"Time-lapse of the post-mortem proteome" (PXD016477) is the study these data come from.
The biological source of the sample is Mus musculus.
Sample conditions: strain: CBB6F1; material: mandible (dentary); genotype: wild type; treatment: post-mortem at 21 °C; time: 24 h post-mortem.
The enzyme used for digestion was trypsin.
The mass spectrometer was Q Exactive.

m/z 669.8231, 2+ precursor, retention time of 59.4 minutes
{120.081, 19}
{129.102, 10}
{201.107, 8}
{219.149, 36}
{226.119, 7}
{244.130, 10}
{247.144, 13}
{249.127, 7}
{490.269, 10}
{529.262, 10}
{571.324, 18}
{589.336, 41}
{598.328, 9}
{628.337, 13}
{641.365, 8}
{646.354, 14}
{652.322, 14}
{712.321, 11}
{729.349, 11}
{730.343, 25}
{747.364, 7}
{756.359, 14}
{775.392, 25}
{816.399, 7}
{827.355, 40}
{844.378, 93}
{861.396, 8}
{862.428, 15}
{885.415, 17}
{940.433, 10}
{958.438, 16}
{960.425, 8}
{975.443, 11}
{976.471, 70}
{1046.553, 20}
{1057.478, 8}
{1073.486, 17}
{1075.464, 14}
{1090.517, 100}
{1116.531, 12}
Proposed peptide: FVDKVGESNNMV, 99%
Calculated monoisotopic mass: 1337.6286 Da
Error: +2.3 ppm
Bond coverage: 8 of 11
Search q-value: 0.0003
Protein match: Vesicle transport protein GOT1B (Golt1b, Q9CR60)
Residues: 127-138
Taxon: Mus musculus
Specificity: one end was not made by the enzyme
Residues whose order the peaks leave open: F1-V2, D3-K4, M11-V12
Peak annotations: 1090.517 -> b10 | 976.471 -> b9 | 589.336 -> b5 | 219.149 -> a2 | 775.392 -> b7 | 120.081 -> F immonium | 571.324 -> b5-H2O | 1073.486 -> b10-NH3 | 862.428 -> b8 | 1075.464 -> y10-NH3 | 646.354 -> b6 | 247.144 -> b2 | 628.337 -> b6-H2O | 244.130 -> internal-DK | 490.269 -> b4 | 249.127 -> y2